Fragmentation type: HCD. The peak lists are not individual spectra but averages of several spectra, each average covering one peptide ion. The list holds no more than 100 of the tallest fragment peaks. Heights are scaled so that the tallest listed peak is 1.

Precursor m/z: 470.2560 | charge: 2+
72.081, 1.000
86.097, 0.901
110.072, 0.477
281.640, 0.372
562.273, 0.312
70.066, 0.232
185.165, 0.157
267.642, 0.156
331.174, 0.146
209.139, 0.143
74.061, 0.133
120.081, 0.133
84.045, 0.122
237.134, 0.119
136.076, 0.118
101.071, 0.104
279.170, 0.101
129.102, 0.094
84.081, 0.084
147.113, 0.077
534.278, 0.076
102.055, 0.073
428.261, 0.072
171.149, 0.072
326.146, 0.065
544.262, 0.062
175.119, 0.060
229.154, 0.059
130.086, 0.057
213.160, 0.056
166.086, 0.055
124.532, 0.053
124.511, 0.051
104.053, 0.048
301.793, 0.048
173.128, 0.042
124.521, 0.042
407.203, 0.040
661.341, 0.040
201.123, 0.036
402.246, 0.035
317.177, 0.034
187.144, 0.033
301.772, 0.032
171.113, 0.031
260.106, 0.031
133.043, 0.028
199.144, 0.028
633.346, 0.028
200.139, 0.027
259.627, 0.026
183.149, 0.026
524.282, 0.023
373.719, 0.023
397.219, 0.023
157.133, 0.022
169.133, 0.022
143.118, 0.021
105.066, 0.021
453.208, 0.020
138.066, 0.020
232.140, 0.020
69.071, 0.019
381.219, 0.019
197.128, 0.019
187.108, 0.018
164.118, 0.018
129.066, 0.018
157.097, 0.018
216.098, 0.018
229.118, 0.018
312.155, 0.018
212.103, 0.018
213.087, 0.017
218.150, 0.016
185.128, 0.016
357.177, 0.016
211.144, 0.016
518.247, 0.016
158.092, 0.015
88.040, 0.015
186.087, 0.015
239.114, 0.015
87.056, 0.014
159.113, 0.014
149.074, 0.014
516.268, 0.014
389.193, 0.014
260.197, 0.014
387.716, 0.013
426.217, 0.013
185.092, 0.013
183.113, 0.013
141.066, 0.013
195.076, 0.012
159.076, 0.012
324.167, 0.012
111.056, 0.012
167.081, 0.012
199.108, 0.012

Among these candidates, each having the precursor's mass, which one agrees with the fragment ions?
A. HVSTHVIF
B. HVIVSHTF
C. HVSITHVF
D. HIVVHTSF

HVSTHVIF, listed as A.

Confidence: probable
Annotated peaks: 72.08: immonium V, 86.10: immonium L/I, 110.07: immonium H, 281.64: b5++, 562.27: b5, 185.17: VI-CO internal, 331.17: b6++, 209.14: a2, 74.06: immonium T, 120.08: immonium F, 237.13: b2, 279.17: y2, 534.28: a5, 326.15: STH internal, 544.26: b5-H2O, 213.16: VI internal, 166.09: y1, 407.20: b4-H2O, 661.34: b6, 633.35: a6, 187.11: VS internal, 239.11: TH internal, 159.11: VS-CO internal, 387.72: b7++, 324.17: b3